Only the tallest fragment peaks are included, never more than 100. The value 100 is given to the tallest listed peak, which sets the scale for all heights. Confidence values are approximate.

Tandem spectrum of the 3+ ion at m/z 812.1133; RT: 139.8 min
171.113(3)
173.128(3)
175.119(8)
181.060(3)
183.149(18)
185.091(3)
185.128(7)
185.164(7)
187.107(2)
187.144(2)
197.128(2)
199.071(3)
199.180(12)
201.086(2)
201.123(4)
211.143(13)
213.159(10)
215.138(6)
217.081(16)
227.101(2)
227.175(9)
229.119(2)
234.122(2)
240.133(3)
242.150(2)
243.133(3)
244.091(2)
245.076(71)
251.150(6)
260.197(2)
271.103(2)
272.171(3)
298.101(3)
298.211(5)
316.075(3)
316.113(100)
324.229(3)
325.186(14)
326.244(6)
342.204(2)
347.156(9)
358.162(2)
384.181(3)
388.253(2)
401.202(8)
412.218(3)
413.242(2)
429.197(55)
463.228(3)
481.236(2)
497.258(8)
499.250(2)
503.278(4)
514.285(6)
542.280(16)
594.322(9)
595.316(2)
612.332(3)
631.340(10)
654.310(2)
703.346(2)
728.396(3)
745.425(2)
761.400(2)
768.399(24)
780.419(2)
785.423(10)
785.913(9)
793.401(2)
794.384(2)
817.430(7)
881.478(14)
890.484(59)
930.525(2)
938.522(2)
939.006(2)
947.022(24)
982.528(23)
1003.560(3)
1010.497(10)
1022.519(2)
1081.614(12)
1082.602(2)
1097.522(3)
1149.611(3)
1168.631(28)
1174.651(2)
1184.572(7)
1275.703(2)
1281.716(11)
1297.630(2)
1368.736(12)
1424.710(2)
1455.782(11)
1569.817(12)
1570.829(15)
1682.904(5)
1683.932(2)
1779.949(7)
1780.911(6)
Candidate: DEALILPINSSLSVTLHQDQLK, confident
Formula: C107H180N28O36; Monoisotopic mass: 2433.3115 Da; Precursor mass error: +2.7 ppm; Bond coverage: 18 of 21; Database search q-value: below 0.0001; From protein: Diphosphomevalonate decarboxylase (Mvd, Q99JF5); Residues: 29-50; Species: Mus musculus; Residues whose order the peaks leave open: D1-E2, S13-V14, L21-K22
Interpreted peaks: internal SL-CO (173.128), internal LP-CO (183.149), internal AL (185.128), internal SV (187.107), internal TL-CO (187.144), internal TL-H2O (197.128), internal LI-CO (199.180), internal EA (201.086), internal SL (201.123), internal LP (211.143), internal TL (215.138), a(2) (217.081), internal LI (227.175), internal QL (242.150), internal QD (244.091), b(2) (245.076), internal LH (251.150), y(2) (260.197), b(3)-H2O (298.101), internal ALI (298.211), b(3) (316.113), internal ILP (324.229), internal PIN (325.186), y(3) (388.253), a(4) (401.202), internal PINS (412.218), b(4) (429.197), internal PINSS (499.250), y(4) (503.278), a(5) (514.285), b(5) (542.280), internal PINSSL (612.332), y(5) (631.340), y(13)^2+ (728.396), y(6) (768.399), y(14)^2+ (785.423), y(7) (881.478), y(16)^2+ (890.484), y(17)-NH3^2+ (938.522), y(17)^2+ (947.022), y(8) (982.528), y(18)^2+ (1003.560), y(10) (1168.631), y(11) (1281.716), y(12) (1368.736), y(13) (1455.782), y(14) (1569.817), y(14) iso1 (1570.829), y(15) (1682.904), y(16) (1779.949)

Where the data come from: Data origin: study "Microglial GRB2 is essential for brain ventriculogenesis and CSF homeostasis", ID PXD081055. The sample was prepared from Mus musculus. Sample conditions: material: whole brain; genotype: microglia-specific Grb2 knockout (Cx3cr1-Cre Grb2 fl/fl); health: hydrocephalus. The enzyme used for digestion was trypsin. Acquired on Q Exactive Plus with HCD.